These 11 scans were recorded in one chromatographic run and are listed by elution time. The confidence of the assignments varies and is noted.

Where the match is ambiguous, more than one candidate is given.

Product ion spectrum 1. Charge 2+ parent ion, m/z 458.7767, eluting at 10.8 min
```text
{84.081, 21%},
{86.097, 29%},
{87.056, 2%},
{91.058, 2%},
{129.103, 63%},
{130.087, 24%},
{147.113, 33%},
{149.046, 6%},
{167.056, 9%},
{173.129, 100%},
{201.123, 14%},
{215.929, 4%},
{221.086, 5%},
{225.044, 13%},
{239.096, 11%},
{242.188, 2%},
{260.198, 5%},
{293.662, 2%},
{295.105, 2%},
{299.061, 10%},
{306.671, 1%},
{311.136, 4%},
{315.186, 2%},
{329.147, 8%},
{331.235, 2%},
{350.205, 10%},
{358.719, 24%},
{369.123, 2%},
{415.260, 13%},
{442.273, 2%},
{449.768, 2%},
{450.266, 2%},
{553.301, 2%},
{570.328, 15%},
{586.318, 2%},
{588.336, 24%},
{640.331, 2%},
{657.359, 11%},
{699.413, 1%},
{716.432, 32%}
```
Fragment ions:
y1+ +K: 147.113
y2+ +I: 260.198
y3+ +A: 331.235
y5+ +EQ: 588.336
y6+ +K: 716.432
y6++: 358.719
y7++ +L: 415.260
b2+ +SL: 201.123
b5+ +KEQ: 586.318
b5++: 293.662
b6+ +A: 657.359
y1-H2O+: 129.103
y1-NH3+: 130.087
y2-H2O+: 242.188
y4-NH3+: 442.273
y5-H2O+: 570.328
y6-NH3+: 699.413
y6-NH3++: 350.205
b6-NH3+: 640.331
a2+: 173.129
precursor-H2O++: 449.768
precursor-NH3++: 450.266
int. EQA-H2O: 311.136
int. EQA: 329.147
imm K-NH3: 84.081
imm L/I: 86.097
Rank 1: SLKEQAIK
Probability correct: 85%
Backbone bonds with an ion: 6 of 7

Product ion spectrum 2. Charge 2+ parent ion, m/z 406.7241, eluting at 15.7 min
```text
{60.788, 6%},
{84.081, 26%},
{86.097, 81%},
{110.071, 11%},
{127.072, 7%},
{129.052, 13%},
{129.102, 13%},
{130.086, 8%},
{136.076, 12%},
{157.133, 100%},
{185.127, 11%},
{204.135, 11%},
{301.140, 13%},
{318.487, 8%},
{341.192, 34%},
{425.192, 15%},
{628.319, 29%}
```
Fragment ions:
y2+ +GK: 204.135
y3+ +H: 341.192
y5+ +TW: 628.319
b2+ +AL: 185.127
y1-H2O+: 129.102
y1-NH3+: 130.086
a2+: 157.133
int. TWH: 425.192
imm K-NH3: 84.081
imm L/I: 86.097
imm H: 110.071
Rank 1: ALTWHGK
Probability correct: 55%

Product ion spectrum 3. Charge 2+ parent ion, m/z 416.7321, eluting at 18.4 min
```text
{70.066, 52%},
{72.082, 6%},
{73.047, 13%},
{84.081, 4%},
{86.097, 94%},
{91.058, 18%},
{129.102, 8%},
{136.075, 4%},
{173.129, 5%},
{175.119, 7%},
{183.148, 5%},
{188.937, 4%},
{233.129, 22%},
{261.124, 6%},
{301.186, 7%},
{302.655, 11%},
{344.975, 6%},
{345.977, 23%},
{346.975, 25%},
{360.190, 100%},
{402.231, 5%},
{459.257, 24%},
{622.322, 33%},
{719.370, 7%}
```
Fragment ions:
y3+ +GPK: 301.186
y4+ +T: 402.231
y5+ +G: 459.257
y6+ +Y: 622.322
y7+ +P: 719.370
y7++: 360.190
y1-H2O+: 129.102
y6-H2O++: 302.655
a2+: 183.148
int. PY-CO: 233.129
int. PY: 261.124
imm P: 70.066
imm K-NH3: 84.081
imm L/I: 86.097
imm Y: 136.075
Rank 1: IPYGTGPK
Probability correct: 95%
Backbone bonds with an ion: 5 of 7

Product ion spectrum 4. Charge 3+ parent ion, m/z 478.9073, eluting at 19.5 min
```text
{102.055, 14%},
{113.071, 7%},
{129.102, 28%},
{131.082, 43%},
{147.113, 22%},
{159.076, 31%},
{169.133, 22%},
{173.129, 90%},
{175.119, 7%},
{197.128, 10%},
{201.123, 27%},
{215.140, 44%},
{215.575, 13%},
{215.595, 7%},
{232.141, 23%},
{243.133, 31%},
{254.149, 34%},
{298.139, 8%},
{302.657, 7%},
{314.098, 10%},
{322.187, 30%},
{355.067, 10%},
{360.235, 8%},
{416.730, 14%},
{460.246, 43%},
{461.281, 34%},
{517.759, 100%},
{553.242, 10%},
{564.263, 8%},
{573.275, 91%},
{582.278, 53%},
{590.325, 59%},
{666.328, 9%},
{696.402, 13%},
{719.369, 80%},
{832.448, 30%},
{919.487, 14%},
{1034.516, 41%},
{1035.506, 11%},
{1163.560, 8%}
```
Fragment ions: no assignments
Rank 1: unknown

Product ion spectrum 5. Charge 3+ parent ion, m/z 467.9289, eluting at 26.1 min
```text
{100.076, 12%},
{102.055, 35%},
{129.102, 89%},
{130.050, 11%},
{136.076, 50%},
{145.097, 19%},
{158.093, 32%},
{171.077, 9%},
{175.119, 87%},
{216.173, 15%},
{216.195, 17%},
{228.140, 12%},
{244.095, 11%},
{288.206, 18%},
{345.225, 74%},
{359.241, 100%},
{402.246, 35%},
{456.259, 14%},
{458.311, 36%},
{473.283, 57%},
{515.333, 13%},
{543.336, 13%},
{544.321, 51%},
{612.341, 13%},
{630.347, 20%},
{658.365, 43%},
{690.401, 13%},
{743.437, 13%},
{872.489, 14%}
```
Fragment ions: no assignments
Rank 1: none found
Seems to contain ions of: ATDKLTLNAQAVR, charge 3, m/z 467.60; its peaks: y1+ 175.119, y3+ 345.225, y4+ 473.283, y5+ 544.321, b6+ 630.347, y6+ 658.365, y8+ 872.489

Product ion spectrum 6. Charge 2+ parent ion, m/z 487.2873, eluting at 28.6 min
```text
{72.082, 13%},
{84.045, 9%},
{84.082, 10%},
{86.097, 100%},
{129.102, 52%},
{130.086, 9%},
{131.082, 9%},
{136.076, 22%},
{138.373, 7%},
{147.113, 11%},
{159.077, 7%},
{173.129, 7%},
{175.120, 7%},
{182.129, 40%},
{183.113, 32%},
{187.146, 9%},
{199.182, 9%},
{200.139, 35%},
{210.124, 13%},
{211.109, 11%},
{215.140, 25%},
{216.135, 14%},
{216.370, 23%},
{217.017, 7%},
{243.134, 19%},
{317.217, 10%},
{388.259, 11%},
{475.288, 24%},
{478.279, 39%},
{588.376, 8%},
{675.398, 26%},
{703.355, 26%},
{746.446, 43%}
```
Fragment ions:
y1+ +K: 147.113
y3+ +GL: 317.217
y4+ +A: 388.259
y5+ +S: 475.288
y6+ +L: 588.376
y7+ +S: 675.398
y8+ +A: 746.446
y1-H2O+: 129.102
y1-NH3+: 130.086
b2-H2O+: 210.124
b2-NH3+: 211.109
a2+: 200.139
precursor-H2O++: 478.279
int. AS-CO: 131.082
int. AS: 159.077
imm V: 72.082
imm Q-NH3: 84.045
imm K-NH3: 84.082
imm L/I: 86.097
Rank 1: QVASLSAGLK
Probability correct: 99%
Backbone bonds with an ion: 7 of 9

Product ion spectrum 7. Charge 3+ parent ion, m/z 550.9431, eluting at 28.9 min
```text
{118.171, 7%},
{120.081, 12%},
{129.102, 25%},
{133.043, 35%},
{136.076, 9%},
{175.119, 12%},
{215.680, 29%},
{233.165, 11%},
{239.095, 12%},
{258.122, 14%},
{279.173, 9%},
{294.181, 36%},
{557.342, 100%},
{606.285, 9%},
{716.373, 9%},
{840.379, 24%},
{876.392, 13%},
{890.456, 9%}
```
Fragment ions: no assignments
Rank 1: unidentified

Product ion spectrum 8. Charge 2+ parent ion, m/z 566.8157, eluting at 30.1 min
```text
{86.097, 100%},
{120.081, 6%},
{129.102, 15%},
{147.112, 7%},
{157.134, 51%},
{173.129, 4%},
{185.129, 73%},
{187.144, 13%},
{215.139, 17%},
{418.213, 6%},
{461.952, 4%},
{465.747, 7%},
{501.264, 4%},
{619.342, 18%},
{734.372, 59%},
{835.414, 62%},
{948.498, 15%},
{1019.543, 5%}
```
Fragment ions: no assignments
Rank 1: no reliable match

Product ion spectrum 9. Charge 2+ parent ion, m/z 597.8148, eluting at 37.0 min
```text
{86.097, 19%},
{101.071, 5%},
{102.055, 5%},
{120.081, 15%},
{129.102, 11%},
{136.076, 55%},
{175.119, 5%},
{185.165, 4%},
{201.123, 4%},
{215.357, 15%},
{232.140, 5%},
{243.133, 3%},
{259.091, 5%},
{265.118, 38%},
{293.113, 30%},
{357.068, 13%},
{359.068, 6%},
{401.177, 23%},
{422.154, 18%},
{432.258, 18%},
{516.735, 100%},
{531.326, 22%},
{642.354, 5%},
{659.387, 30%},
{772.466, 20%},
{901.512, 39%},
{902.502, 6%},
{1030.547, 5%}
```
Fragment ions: no assignments
Rank 1: unidentified
Seems to contain ions of: YEELQVTVGR, charge 2, m/z 597.31; its peaks: y1+ 175.119, y2+ 232.140, b2+ 293.113, b3+ 422.154, y4+ 432.258, y5+ 531.326, y6+ 659.387, y7+ 772.466, y8+ 901.512, y9+ 1030.547

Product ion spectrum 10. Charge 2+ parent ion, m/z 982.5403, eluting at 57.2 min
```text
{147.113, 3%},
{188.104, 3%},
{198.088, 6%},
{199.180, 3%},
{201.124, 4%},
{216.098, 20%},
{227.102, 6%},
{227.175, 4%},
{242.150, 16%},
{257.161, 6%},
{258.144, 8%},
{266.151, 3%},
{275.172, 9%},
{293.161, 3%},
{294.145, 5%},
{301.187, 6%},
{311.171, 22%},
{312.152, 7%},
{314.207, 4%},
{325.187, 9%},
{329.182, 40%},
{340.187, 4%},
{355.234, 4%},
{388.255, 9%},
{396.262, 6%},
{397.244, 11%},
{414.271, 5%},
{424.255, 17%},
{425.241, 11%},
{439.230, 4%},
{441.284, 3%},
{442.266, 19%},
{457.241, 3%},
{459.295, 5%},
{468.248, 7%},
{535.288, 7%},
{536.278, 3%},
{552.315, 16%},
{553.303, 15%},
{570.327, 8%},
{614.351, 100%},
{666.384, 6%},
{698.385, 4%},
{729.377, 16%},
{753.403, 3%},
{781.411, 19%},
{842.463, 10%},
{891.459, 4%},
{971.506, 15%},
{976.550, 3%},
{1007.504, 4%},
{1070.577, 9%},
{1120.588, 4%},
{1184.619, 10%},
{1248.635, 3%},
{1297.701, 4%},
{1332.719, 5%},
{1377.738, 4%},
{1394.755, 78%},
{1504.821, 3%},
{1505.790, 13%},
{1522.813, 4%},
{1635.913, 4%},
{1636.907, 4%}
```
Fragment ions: no assignments
Rank 1: unidentified

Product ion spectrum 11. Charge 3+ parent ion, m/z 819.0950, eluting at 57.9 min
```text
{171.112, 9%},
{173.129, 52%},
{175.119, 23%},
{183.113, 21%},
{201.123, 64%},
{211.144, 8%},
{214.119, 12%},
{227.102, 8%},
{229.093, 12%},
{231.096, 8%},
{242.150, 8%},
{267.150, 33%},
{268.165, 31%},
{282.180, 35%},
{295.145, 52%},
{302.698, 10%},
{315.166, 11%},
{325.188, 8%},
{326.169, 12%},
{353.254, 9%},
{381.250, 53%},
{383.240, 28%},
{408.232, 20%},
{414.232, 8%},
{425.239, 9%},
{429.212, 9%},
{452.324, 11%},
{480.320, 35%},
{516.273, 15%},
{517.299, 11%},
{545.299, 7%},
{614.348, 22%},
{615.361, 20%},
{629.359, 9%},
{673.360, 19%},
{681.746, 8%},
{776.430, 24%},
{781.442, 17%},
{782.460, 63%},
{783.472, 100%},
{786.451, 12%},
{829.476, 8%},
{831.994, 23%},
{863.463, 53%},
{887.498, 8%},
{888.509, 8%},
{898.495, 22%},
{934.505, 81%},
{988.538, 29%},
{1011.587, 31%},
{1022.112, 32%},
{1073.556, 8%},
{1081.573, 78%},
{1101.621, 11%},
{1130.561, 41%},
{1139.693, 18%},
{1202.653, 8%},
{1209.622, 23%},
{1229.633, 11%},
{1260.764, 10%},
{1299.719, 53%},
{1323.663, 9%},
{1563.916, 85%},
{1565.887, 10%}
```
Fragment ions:
y1+ +R: 175.119
y5+: 545.299
y6+ +Q: 673.360
y7+ +L: 786.451
y8+ +T: 887.498
y9+ +T: 988.538
y10+ +L: 1101.621
y11+ +T: 1202.653
y12+ +P: 1299.719
b2+ +ET: 231.096
y8+ isotope: 888.509
Rank 1: ETPEGTIAANATPTLTTLQDAIAR
Probability correct: 90%
Backbone bonds with an ion: 10 of 23

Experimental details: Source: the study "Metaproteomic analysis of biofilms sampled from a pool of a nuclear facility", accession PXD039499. Bead-beating extraction, short SDS-PAGE band, reduction and alkylation, trypsin digestion; nanoLC on C18, 60 min gradient, Q Exactive HF data-dependent top20. Sample details: organism: biofilm bacterial community (Sphingomonas, Caulobacter, Acidovorax); material: biofilm scraped from pool wall; setting: storage pool for radioactive materials in a nuclear facility. The proteins had been digested by trypsin. The mass spectrometer was Q Exactive HF.